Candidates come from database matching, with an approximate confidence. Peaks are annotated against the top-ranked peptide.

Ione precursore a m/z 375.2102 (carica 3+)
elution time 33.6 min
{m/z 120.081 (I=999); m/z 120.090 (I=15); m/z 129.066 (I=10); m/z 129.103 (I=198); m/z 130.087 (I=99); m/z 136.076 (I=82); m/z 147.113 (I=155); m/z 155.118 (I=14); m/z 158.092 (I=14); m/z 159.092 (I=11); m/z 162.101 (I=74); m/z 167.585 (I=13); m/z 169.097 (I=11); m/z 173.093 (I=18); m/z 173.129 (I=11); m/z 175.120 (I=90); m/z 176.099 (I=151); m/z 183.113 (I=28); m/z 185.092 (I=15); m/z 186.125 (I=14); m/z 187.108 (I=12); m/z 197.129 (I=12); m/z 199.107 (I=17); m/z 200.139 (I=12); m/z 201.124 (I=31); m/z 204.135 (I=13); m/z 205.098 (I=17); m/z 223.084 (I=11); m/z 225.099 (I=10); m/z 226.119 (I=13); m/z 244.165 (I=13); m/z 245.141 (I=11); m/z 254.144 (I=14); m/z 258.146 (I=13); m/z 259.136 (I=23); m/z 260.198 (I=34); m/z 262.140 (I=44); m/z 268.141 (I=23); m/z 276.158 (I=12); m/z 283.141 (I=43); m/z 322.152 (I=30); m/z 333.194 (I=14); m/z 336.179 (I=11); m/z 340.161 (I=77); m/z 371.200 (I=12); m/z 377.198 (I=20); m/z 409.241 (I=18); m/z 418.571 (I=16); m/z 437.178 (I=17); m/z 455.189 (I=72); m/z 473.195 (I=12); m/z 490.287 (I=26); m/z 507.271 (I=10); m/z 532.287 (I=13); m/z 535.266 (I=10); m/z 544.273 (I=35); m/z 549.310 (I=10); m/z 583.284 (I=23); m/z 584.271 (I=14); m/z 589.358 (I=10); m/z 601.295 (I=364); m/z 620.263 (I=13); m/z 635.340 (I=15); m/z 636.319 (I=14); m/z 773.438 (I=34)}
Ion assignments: y1 at 175.120; y3 at 377.198; y4 at 490.287; y5 at 589.358; y7 at 773.438; b2 2+ at 176.099; b4 2+ at 268.141; y1-NH3 at 158.092; b2-NH3 2+ at 167.585; b4-H2O 2+ at 259.136
Suggested sequence: RH[Carbamidomethyl]PSVLAMR
Certainty: 35%
Observed mass: 1122.609 Da

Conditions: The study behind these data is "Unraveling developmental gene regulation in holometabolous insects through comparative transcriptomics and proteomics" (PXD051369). The analysed material came from Bombyx mori. The sample: material: whole animal; time: pupa, day 3 post-pupation; stage: pupa. Proteins were digested with trypsin. Spectra were acquired by HCD fragmentation; the instrument was Orbitrap Exploris 480.